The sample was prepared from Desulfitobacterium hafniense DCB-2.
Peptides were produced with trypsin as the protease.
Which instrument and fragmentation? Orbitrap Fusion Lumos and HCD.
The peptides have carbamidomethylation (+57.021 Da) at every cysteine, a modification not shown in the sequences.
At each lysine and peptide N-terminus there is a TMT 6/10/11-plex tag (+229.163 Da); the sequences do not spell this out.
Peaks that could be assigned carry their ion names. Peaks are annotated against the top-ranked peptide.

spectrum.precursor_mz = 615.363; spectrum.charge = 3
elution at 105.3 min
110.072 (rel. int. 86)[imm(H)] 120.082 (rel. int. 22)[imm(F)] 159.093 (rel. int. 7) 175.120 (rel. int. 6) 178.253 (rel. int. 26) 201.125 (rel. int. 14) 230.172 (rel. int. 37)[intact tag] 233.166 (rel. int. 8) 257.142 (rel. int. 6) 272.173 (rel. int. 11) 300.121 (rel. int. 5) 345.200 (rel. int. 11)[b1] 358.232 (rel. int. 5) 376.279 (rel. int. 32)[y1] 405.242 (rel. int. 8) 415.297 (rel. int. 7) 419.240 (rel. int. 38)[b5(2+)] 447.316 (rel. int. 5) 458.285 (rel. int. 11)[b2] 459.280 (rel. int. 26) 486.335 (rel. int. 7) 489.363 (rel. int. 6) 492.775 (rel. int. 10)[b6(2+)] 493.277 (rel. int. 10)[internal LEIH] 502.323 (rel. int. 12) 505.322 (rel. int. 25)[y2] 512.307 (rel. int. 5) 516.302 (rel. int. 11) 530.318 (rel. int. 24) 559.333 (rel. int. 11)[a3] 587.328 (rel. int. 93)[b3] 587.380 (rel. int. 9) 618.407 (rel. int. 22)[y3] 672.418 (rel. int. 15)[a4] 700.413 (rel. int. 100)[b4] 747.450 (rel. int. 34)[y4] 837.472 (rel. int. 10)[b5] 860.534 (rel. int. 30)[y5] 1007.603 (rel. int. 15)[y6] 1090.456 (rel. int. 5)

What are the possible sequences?
  DLEIHFLELEK [99%]

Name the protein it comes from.
Transposase (Dhaf_4711, B8FXV5), residues 151 to 161.

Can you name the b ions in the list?
b1, b2, b3, b4, b5 and b6.